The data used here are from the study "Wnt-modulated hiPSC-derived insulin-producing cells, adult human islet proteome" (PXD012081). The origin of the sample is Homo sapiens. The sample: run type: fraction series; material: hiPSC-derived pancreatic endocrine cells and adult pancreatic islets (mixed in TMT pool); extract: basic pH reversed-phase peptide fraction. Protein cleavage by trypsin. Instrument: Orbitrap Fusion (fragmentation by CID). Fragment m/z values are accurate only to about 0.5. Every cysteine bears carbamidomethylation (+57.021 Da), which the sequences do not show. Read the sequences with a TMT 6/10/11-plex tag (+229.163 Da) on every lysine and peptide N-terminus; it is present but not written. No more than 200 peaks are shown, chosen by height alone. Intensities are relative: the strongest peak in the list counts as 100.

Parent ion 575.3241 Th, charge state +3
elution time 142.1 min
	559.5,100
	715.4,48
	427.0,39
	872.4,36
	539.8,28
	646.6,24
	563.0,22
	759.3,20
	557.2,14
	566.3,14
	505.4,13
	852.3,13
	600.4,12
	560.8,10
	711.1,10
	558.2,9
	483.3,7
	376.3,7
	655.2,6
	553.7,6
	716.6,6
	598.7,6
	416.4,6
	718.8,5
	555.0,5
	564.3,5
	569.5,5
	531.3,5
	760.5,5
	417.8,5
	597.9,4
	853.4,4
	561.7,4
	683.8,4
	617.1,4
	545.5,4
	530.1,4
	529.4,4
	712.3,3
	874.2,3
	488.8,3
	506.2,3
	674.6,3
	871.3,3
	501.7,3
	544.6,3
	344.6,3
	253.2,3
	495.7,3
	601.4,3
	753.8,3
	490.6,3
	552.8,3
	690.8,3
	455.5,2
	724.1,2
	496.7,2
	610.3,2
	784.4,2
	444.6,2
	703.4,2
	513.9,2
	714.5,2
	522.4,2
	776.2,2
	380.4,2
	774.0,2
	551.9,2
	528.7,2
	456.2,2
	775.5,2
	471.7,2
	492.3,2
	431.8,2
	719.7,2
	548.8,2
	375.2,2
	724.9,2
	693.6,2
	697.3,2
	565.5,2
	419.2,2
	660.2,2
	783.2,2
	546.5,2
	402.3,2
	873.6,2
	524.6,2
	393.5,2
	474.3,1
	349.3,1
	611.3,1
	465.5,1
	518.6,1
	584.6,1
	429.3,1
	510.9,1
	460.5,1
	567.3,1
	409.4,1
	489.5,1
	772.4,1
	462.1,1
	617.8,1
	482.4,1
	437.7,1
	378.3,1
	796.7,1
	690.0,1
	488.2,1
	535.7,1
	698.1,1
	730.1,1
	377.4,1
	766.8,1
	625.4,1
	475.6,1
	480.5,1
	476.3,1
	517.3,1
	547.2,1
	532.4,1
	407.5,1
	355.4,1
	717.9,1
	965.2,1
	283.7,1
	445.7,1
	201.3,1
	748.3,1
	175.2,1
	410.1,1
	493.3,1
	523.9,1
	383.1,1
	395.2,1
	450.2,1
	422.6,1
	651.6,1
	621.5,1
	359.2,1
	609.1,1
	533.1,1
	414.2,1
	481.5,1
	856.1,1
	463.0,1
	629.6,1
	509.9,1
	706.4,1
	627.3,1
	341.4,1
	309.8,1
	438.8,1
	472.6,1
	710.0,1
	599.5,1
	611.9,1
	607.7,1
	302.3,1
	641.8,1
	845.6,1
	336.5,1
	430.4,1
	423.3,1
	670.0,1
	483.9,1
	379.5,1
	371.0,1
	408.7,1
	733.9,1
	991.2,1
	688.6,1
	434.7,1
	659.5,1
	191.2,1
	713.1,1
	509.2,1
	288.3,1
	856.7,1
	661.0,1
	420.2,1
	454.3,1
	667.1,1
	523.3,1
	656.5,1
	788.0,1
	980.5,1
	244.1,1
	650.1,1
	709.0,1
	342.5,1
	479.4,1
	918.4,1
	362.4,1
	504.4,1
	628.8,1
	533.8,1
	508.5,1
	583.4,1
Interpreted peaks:
416.4  y3 +QIR
529.4  y4 +L
600.4  y5 +A
715.4  y6 +D
852.3  y7 +H
427.0  y7(2+)
483.3  y8(2+) +L
539.8  y9(2+) +L
531.3  b3 +EAT
759.3  b5 +DL
872.4  b6 +L
505.4  b7(2+) +H
563.0  b8(2+) +D
532.4  b3+i
601.4  y5+i
760.5  b5+i
853.4  y7+i
873.6  b6+i
First choice: EATDLLHDALQIR
Est. probability: 0.99
Next best: n/a
Mods: only the fixed ones | Theoretical neutral mass: 1722.9467 Da | Precursor error: +2.2 ppm | Intensity explained: 36% | Bond coverage: 8 of 12 | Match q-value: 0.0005 | Source protein: Kinesin light chain 3 (KLC3, Q6P597) | Organism: Homo sapiens | Measured neutral mass: 1722.950 Da